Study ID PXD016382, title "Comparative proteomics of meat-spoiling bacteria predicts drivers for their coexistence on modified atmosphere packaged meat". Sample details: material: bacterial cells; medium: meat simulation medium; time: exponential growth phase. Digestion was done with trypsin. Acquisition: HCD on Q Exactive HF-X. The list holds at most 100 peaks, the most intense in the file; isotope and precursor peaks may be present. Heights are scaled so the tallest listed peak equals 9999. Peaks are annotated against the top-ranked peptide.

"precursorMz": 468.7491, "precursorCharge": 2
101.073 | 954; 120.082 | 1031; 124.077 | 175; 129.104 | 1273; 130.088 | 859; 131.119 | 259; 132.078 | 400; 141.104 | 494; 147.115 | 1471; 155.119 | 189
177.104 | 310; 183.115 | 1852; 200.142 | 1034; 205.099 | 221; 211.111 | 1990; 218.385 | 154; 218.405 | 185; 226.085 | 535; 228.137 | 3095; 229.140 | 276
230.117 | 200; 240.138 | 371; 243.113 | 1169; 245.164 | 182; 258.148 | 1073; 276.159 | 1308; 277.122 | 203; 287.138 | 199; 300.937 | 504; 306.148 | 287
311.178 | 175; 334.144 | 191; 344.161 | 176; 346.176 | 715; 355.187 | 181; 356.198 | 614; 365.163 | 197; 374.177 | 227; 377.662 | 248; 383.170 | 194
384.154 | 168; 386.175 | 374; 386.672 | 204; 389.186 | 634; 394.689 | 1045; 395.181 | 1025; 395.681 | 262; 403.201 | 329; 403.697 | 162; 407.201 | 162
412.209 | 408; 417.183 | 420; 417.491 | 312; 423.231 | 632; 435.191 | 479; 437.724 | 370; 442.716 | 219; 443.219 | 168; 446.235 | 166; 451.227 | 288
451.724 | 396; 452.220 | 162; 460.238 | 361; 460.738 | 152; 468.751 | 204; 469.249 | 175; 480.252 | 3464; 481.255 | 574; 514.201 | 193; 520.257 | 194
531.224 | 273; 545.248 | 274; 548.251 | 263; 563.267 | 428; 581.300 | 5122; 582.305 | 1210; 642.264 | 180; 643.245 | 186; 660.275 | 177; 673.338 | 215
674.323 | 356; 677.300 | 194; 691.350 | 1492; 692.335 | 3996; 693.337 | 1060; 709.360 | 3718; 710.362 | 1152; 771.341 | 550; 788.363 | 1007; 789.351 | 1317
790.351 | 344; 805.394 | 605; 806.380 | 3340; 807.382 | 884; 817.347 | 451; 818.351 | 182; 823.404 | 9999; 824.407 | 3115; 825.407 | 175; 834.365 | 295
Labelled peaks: y1+ +K (147.115), y2+ +E (276.159), y3+ +F (423.231), y4+ +G (480.252), y5+ +T (581.300), y6+ +Q (709.360), y6++ (355.187), y7+ +N (823.404), y7++ (412.209), b2+ +IN (228.137), b3+ +Q (356.198), y1-H2O+ (129.104), y1-NH3+ (130.088), y2-H2O+ (258.148), y6-H2O+ (691.350), y6-NH3+ (692.335), y6-H2O++ (346.176), y7-H2O+ (805.394), y7-NH3+ (806.380), y7-H2O++ (403.201), y7-NH3++ (403.697), b2-NH3+ (211.111), a2+ (200.142), precursor-NH3++ (460.238), precursor++ (468.751), int. GF-CO (177.104), int. GF (205.099), int. QT (230.117), int. NQ (243.113), int. FE (277.122), int. QTG (287.138), int. TGF (306.148), int. GFE (334.144), int. NQT (344.161), int. TGFE (435.191), immonium Q (101.073), immonium F (120.082), b2+ isotope (229.140), precursor-NH3++ isotope (460.738), precursor++ isotope (469.249), y4+ isotope (481.255), y5+ isotope (582.305), y6-NH3+ isotope (693.337), y6+ isotope (710.362), y7-NH3+ isotope (807.382), y7+ isotope (824.407), y7+ 2nd isotope (825.407)
Proposed peptides:
- INQTGFEK (0.99)
Modified residues: none | Chemical formula: C41H65N11O14 | Precursor mass error: +13.2 ppm | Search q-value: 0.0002 | Residues whose order the peaks leave open: none